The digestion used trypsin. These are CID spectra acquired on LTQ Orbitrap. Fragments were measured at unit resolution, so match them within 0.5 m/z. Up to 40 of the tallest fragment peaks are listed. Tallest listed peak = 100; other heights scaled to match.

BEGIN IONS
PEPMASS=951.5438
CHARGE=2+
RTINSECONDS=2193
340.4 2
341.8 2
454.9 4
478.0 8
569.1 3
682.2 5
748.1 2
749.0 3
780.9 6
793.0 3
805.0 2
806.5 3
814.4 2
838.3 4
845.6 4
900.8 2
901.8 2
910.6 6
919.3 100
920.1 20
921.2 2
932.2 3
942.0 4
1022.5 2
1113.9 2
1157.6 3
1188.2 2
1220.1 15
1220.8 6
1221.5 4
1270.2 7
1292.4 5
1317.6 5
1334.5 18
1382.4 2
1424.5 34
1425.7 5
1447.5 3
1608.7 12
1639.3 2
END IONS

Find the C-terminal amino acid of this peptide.
K = lysine.

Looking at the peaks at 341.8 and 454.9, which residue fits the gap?
Here the gap is 113.1, a match for leucine or isoleucine (L/I) with its residue mass of 113.1.

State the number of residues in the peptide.
A total of 17 residues.

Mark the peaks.
341.8 is b3 | 454.9 is b4 | 478.0 is y4 | 682.2 is b6 | 780.9 is y14++ | 793.0 is y7 | 838.3 is y15++ | 1022.5 is y9 | 1317.6 is y12-NH3 | 1334.5 is y12 | 1424.5 is b13 | 1425.7 is b13 iso1 | 1447.5 is y13 | 1608.7 is b15

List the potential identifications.
1. LIDIINPTTKTVDALM[Oxidation]K (prob. 0.99)

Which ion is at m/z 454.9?
m/z: 454.9 | Ion: b4 | Description: the first 4 residues (LIDI), charge 1+

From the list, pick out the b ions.
b3, b4, b6, b13 and b15.